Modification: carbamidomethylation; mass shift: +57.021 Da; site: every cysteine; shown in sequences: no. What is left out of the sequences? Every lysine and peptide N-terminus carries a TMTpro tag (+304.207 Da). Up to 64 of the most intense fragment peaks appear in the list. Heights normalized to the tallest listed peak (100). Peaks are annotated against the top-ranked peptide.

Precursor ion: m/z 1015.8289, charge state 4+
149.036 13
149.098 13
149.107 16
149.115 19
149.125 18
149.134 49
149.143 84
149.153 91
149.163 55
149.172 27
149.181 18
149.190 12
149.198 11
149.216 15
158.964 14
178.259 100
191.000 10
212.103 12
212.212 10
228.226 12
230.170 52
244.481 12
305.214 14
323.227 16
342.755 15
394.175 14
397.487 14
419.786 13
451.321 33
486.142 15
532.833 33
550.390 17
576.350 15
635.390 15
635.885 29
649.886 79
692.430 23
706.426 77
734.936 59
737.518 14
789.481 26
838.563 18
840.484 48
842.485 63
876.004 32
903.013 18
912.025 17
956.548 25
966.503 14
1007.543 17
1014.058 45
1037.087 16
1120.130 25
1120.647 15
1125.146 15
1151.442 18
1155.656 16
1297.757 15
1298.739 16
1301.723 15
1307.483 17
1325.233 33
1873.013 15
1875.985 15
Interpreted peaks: 649.89 is b6++, 706.43 is b7++, 842.49 is y14++, 734.94 is b8++, 840.48 is b10++, 1014.06 is y17++, 1325.23 is y24++, 532.83 is b4++, 451.32 is y1, 876.00 is b11++, 789.48 is y5, 956.55 is y16++, 1120.13 is y19++, 692.43 is y4, 838.56 is b2, 903.01 is b12-NH3++, 1155.66 is y20++, 576.35 is b5++, 1297.76 is y10, 305.21 is cleaved tag, 737.52 is b1, 419.79 is b2++, 212.10 is internal PN
Putative peptide: KTPESFLGPNAALVDLDSLVSRPGPTPPGSK (prob. 0.99)
Mods: only the fixed ones | Formula: C164[13C]21H302N40[15N]6O54 | Bonds covered: 17 of 30 | Protein: Epsin-1 (Epn1, Q80VP1) | Location: 468-498 | Protein's organism: Mus musculus | Neutral mass: 4059.286 Da

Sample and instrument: In terms of species, the sample is from Mus musculus. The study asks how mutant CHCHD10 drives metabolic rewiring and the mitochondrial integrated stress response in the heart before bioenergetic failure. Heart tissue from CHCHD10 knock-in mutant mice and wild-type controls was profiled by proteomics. Recorded for this sample: material: heart. Proteins were digested with trypsin. Tandem mass spectra were obtained on Orbitrap Fusion Lumos by means of HCD fragmentation.